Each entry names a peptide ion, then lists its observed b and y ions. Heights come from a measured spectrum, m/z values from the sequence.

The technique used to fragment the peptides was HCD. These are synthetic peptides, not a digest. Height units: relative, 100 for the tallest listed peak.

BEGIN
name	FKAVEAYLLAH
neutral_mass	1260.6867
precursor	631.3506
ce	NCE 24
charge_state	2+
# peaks
m/z 156.0768 intensidad 31 <y1>,
m/z 227.1139 intensidad 12 <y2>,
m/z 276.1707 intensidad 49 <b2>,
m/z 340.1979 intensidad 4 <y3>,
m/z 347.2078 intensidad 17 <b3>,
m/z 446.2762 intensidad 13 <b4>,
m/z 453.2820 intensidad 5 <y4>,
m/z 557.8164 intensidad 21 <y10++>,
m/z 575.3188 intensidad 5 <b5>,
m/z 616.3453 intensidad 12 <y5>,
m/z 646.3559 intensidad 6 <b6>,
m/z 687.3824 intensidad 13 <y6>,
m/z 809.4192 intensidad 7 <b7>,
m/z 816.4250 intensidad 33 <y7>,
m/z 915.4935 intensidad 28 <y8>,
m/z 922.5033 intensidad 7 <b8>,
m/z 986.5306 intensidad 100 <y9>,
m/z 1035.5874 intensidad 11 <b9>,
m/z 1106.6245 intensidad 28 <b10>
END

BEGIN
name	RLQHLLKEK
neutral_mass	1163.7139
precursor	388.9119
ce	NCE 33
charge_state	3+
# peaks
m/z 147.1128 intensidad 20 <y1>,
m/z 268.1586 intensidad 36 <b4++>,
m/z 270.1924 intensidad 12 <b2>,
m/z 276.1554 intensidad 27 <y2>,
m/z 315.7129 intensidad 5 <y5++>,
m/z 324.7007 intensidad 15 <b5++>,
m/z 384.2423 intensidad 3 <y6++>,
m/z 398.2510 intensidad 83 <b3>,
m/z 404.2504 intensidad 19 <y3>,
m/z 509.8115 intensidad 6 <b8++>,
m/z 517.3344 intensidad 27 <y4>,
m/z 535.3099 intensidad 100 <b4>,
m/z 630.4185 intensidad 10 <y5>,
m/z 648.3940 intensidad 18 <b5>,
m/z 761.4781 intensidad 17 <b6>
END

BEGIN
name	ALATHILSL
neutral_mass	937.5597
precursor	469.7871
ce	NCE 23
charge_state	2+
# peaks
m/z 132.1019 intensidad 30 <y1>,
m/z 185.1284 intensidad 46 <b2>,
m/z 219.1339 intensidad 69 <y2>,
m/z 256.1656 intensidad 5 <b3>,
m/z 332.2180 intensidad 4 <y3>,
m/z 360.7238 intensidad 2 <b7++>,
m/z 377.7265 intensidad 3 <y7++>,
m/z 404.2398 intensidad 11 <b8++>,
m/z 434.2686 intensidad 6 <y8++>,
m/z 494.2722 intensidad 4 <b5>,
m/z 582.3610 intensidad 5 <y5>,
m/z 607.3562 intensidad 23 <b6>,
m/z 683.4086 intensidad 14 <y6>,
m/z 720.4403 intensidad 69 <b7>,
m/z 754.4457 intensidad 100 <y7>,
m/z 807.4723 intensidad 35 <b8>,
m/z 867.5298 intensidad 4 <y8>
END

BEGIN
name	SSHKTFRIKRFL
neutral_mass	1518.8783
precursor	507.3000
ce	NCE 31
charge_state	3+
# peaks
m/z 132.1019 intensidad 5 <y1>,
m/z 175.0713 intensidad 5 <b2>,
m/z 312.1302 intensidad 7 <b3>,
m/z 440.2252 intensidad 3 <b4>,
m/z 490.3136 intensidad 7 <y7++>,
m/z 540.8375 intensidad 40 <y8++>,
m/z 604.8849 intensidad 100 <y9++>,
m/z 673.4144 intensidad 40 <y10++>,
m/z 676.4504 intensidad 5 <y5>,
m/z 716.9304 intensidad 7 <y11++>
END

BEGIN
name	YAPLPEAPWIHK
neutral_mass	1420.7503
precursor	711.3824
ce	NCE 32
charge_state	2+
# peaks
m/z 147.1128 intensidad 3 <y1>,
m/z 235.1077 intensidad 16 <b2>,
m/z 284.1717 intensidad 15 <y2>,
m/z 332.1605 intensidad 21 <b3>,
m/z 397.2558 intensidad 3 <y3>,
m/z 445.2445 intensidad 4 <b4>,
m/z 489.2638 intensidad 97 <y8++>,
m/z 545.8058 intensidad 5 <y9++>,
m/z 583.3351 intensidad 2 <y4>,
m/z 594.3322 intensidad 5 <y10++>,
m/z 629.8508 intensidad 2 <y11++>,
m/z 680.3879 intensidad 29 <y5>,
m/z 751.4250 intensidad 22 <y6>,
m/z 880.4676 intensidad 8 <y7>,
m/z 977.5203 intensidad 100 <y8>,
m/z 1090.6044 intensidad 5 <y9>,
m/z 1187.6571 intensidad 9 <y10>
END

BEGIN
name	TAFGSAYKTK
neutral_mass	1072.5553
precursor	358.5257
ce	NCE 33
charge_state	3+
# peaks
m/z 147.1128 intensidad 51 <y1>,
m/z 173.0921 intensidad 49 <b2>,
m/z 248.1605 intensidad 64 <y2>,
m/z 270.1630 intensidad 3 <y4++>,
m/z 305.6816 intensidad 10 <y5++>,
m/z 349.1976 intensidad 15 <y6++>,
m/z 376.2554 intensidad 62 <y3>,
m/z 377.7083 intensidad 13 <y7++>,
m/z 451.2425 intensidad 10 <y8++>,
m/z 539.3188 intensidad 62 <y4>,
m/z 610.3559 intensidad 38 <y5>,
m/z 697.3879 intensidad 36 <y6>,
m/z 754.4094 intensidad 100 <y7>,
m/z 901.4778 intensidad 3 <y8>
END